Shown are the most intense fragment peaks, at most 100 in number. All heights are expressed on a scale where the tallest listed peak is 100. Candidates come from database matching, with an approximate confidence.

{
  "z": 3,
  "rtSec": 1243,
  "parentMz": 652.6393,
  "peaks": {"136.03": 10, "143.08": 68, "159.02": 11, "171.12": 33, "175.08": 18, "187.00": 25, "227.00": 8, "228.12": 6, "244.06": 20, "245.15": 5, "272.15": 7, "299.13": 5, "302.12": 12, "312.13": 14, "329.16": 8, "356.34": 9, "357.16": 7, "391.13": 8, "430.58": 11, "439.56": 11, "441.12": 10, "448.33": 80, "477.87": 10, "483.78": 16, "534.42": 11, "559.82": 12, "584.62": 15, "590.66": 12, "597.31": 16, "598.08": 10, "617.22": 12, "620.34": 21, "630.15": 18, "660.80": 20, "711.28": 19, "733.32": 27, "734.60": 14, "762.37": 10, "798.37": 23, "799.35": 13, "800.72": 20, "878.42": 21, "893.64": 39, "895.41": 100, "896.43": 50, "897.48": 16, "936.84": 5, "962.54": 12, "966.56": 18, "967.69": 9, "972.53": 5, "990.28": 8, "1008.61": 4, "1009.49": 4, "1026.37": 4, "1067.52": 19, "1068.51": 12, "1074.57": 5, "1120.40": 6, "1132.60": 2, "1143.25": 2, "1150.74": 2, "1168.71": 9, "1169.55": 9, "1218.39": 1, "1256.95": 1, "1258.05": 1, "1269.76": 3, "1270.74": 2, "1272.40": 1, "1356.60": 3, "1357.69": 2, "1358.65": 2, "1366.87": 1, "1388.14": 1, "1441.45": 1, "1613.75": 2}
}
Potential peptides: {"GLGEDQSTTTAPSNGVEHR": 0.99}
Mods: none
Chemical formula: C78H126N26O33
Calculated mass: 1954.8981 Da
Precursor error: -1.0 ppm
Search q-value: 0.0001
Protein: Myotubularin-related protein 13 (Sbf2, E9PXF8)
Protein's organism: Mus musculus
Peak identities: a2 = 143.08 | b2 = 171.12 | y1 = 175.08 | b3 = 228.12 | y5 2+ = 299.13 | y2 = 312.13 | a4 = 329.16 | y6 2+ = 356.34 | y3 = 441.12 | y8 2+ = 448.33 | y9 2+ = 483.78 | y10 2+ = 534.42 | y11 2+ = 584.62 | y5 = 597.31 | y6 = 711.28 | y7 = 798.37 | y7 isotope = 799.35 | y15 2+ = 800.72 | y8-NH3 = 878.42 | y17 2+ = 893.64 | y8 = 895.41 | y8 isotope = 896.43 | y9 = 966.56 | y9 isotope = 967.69 | b10-H2O = 972.53 | b10 = 990.28 | y10 = 1067.52 | y10 isotope = 1068.51 | y11 = 1168.71 | y12 = 1269.76 | y12 isotope = 1270.74 | y13 = 1356.60 | y13 isotope = 1357.69

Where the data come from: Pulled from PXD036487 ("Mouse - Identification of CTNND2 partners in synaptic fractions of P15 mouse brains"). Source organism: Mus musculus. Proteolysis: trypsin. The fragmentation method was HCD, and the measurements were made on Orbitrap Fusion. Low-resolution MS/MS; allow 0.5 m/z on fragment masses.